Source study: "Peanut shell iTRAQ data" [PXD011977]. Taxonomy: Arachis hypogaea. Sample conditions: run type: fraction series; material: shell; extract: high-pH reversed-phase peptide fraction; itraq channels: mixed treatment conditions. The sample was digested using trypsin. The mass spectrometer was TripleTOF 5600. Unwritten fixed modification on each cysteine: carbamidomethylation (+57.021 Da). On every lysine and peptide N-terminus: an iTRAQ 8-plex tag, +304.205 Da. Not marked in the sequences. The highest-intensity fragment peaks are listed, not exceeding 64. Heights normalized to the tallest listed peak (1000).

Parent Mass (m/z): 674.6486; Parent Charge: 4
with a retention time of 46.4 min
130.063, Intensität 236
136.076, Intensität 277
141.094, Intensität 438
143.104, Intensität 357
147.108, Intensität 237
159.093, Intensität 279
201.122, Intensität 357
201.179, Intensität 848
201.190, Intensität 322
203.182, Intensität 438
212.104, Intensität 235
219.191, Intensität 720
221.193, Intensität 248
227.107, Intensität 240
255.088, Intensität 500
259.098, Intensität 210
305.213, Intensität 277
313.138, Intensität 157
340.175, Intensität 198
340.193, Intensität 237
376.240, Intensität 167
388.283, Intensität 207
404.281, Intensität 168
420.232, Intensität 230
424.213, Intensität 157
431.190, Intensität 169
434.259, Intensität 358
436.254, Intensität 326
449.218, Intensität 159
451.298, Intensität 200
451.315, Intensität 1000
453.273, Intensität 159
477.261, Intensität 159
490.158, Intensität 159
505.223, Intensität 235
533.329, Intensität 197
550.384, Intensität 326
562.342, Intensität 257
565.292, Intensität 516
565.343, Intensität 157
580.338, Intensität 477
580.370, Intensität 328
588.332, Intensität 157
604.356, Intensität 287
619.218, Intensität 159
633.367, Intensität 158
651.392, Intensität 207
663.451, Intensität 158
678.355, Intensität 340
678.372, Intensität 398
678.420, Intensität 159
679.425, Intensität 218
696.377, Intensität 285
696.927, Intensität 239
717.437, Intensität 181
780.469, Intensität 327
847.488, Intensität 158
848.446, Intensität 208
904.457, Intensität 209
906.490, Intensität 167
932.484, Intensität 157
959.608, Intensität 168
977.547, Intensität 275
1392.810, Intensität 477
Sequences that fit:
* Q[Deamidated]GLENLKPELLASIEK (very low, 35%)
* EMLPIIVYKESFSVK (very low, 10%)
Precursor neutral mass: 2694.565 Da
Fragment ions (top candidate): 305.213 tag ion | 434.259 b1 | 451.315 y1 | 562.342 y2-H2O | 580.370 y2 | 604.356 b3 | 696.927 b7^2 | 780.469 y4 | 1392.810 b7